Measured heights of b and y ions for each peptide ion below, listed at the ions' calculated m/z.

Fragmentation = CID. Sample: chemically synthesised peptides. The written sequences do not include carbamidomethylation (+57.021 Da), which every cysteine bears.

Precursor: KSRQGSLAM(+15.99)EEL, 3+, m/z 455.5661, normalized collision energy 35
mz 132.10; ab 2; ion y1
mz 186.62; ab 1; ion b3^2+
mz 216.13; ab 1; ion b2
mz 261.14; ab 1; ion y2
mz 279.16; ab 1; ion b5^2+
mz 322.68; ab 1; ion b6^2+
mz 372.24; ab 1; ion b3
mz 379.22; ab 1; ion b7^2+
mz 390.19; ab 1; ion y3
mz 414.74; ab 1; ion b8^2+
mz 488.26; ab 7; ion b9^2+
mz 500.29; ab 1; ion b4
mz 537.22; ab 1; ion y4
mz 552.78; ab 18; ion b10^2+
mz 557.32; ab 1; ion b5
mz 575.28; ab 1; ion y10^2+
mz 608.26; ab 3; ion y5
mz 617.30; ab 100; ion b11^2+
mz 644.35; ab 1; ion b6
mz 721.34; ab 1; ion y6
mz 808.38; ab 1; ion y7
mz 975.50; ab 1; ion b9
mz 1104.55; ab 1; ion b10

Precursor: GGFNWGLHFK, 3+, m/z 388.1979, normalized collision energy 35
mz 115.05; ab 3; ion b2
mz 147.11; ab 1; ion y1
mz 216.12; ab 1; ion y3^2+
mz 262.12; ab 4; ion b3
mz 272.67; ab 1; ion y4^2+
mz 294.18; ab 2; ion y2
mz 301.18; ab 6; ion y5^2+
mz 376.16; ab 5; ion b4
mz 394.22; ab 3; ion y6^2+
mz 431.24; ab 2; ion y3
mz 435.21; ab 1; ion b8^2+
mz 451.24; ab 38; ion y7^2+
mz 508.74; ab 1; ion b9^2+
mz 524.77; ab 100; ion y8^2+
mz 544.32; ab 1; ion y4
mz 553.28; ab 4; ion y9^2+
mz 562.24; ab 1; ion b5
mz 601.35; ab 3; ion y5
mz 619.26; ab 1; ion b6
mz 732.35; ab 1; ion b7
mz 787.42; ab 1; ion y6

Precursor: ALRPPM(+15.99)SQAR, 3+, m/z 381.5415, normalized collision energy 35
mz 171.12; ab 1; ion b3^2+
mz 175.12; ab 1; ion y1
mz 185.13; ab 14; ion b2
mz 187.61; ab 1; ion y3^2+
mz 219.64; ab 1; ion b4^2+
mz 231.13; ab 1; ion y4^2+
mz 246.16; ab 2; ion y2
mz 268.17; ab 1; ion b5^2+
mz 341.69; ab 18; ion b6^2+
mz 353.17; ab 1; ion y6^2+
mz 374.21; ab 1; ion y3
mz 385.20; ab 1; ion b7^2+
mz 401.70; ab 8; ion y7^2+
mz 438.28; ab 1; ion b4
mz 449.23; ab 1; ion b8^2+
mz 461.25; ab 14; ion y4
mz 479.75; ab 100; ion y8^2+
mz 484.75; ab 1; ion b9^2+
mz 535.34; ab 1; ion b5
mz 536.29; ab 19; ion y9^2+
mz 608.28; ab 1; ion y5
mz 682.37; ab 1; ion b6
mz 705.33; ab 1; ion y6
mz 769.40; ab 1; ion b7
mz 802.39; ab 1; ion y7

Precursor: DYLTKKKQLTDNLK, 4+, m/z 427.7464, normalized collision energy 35
mz 147.11; ab 2; ion y1
mz 245.14; ab 1; ion y4^2+
mz 260.20; ab 1; ion y2
mz 279.10; ab 5; ion b2
mz 293.18; ab 1; ion b7^3+
mz 295.66; ab 1; ion y5^2+
mz 311.17; ab 1; ion b5^2+
mz 320.52; ab 1; ion y8^3+
mz 335.86; ab 1; ion b8^3+
mz 352.20; ab 1; ion y6^2+
mz 363.22; ab 1; ion y9^3+
mz 373.56; ab 1; ion b9^3+
mz 374.24; ab 4; ion y3
mz 375.21; ab 2; ion b6^2+
mz 392.18; ab 4; ion b3
mz 405.92; ab 4; ion y10^3+
mz 407.24; ab 4; ion b10^3+
mz 416.23; ab 13; ion y7^2+
mz 439.60; ab 11; ion y11^3+
mz 445.58; ab 1; ion b11^3+
mz 477.30; ab 100; ion y12^3+
mz 480.28; ab 2; ion y8^2+
mz 489.27; ab 9; ion y4
mz 493.23; ab 1; ion b4
mz 503.29; ab 4; ion b8^2+
mz 521.29; ab 3; ion b13^3+
mz 531.65; ab 8; ion y13^3+
mz 544.33; ab 5; ion y9^2+
mz 590.31; ab 6; ion y5
mz 608.37; ab 2; ion y10^2+
mz 610.36; ab 1; ion b10^2+
mz 621.32; ab 1; ion b5
mz 658.90; ab 2; ion y11^2+
mz 667.87; ab 1; ion b11^2+
mz 703.40; ab 1; ion y6
mz 715.44; ab 1; ion y12^2+
mz 724.89; ab 2; ion b12^2+
mz 796.97; ab 1; ion y13^2+
mz 831.46; ab 1; ion y7
mz 877.51; ab 1; ion b7
mz 959.55; ab 1; ion y8
mz 1005.57; ab 1; ion b8

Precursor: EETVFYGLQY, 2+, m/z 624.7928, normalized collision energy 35
mz 182.08; ab 4; ion y1
mz 259.09; ab 1; ion b2
mz 310.14; ab 15; ion y2
mz 360.14; ab 2; ion b3
mz 423.22; ab 6; ion y3
mz 459.21; ab 11; ion b4
mz 480.25; ab 81; ion y4
mz 606.28; ab 49; ion b5
mz 643.31; ab 41; ion y5
mz 769.34; ab 100; ion b6
mz 790.38; ab 26; ion y6
mz 826.36; ab 4; ion b7
mz 889.45; ab 3; ion y7
mz 939.45; ab 12; ion b8
mz 990.49; ab 1; ion y8
mz 1067.50; ab 27; ion b9
mz 1119.54; ab 1; ion y9

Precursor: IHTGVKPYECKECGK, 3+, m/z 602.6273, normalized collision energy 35
mz 176.60; ab 1; ion b3^2+
mz 182.59; ab 1; ion y3^2+
mz 204.13; ab 1; ion y2
mz 205.11; ab 1; ion b4^2+
mz 247.11; ab 1; ion y4^2+
mz 251.15; ab 26; ion b2
mz 311.15; ab 1; ion y5^2+
mz 352.20; ab 4; ion b3
mz 364.16; ab 5; ion y3
mz 367.22; ab 1; ion b7^2+
mz 391.17; ab 7; ion y6^2+
mz 409.22; ab 1; ion b4
mz 448.75; ab 3; ion b8^2+
mz 493.21; ab 6; ion y4
mz 508.29; ab 3; ion b5
mz 513.27; ab 4; ion b9^2+
mz 537.22; ab 5; ion y8^2+
mz 593.29; ab 97; ion b10^2+
mz 621.30; ab 3; ion y5
mz 636.38; ab 2; ion b6
mz 657.34; ab 4; ion b11^2+
mz 699.33; ab 3; ion y11^2+
mz 721.86; ab 3; ion b12^2+
mz 727.84; ab 19; ion y12^2+
mz 733.44; ab 2; ion b7
mz 778.37; ab 100; ion y13^2+
mz 781.33; ab 6; ion y6
mz 801.87; ab 4; ion b13^2+
mz 830.38; ab 9; ion b14^2+
mz 846.90; ab 4; ion y14^2+
mz 896.50; ab 1; ion b8
mz 910.38; ab 1; ion y7
mz 1025.54; ab 1; ion b9
mz 1073.44; ab 1; ion y8
mz 1170.49; ab 3; ion y9
mz 1298.59; ab 1; ion y10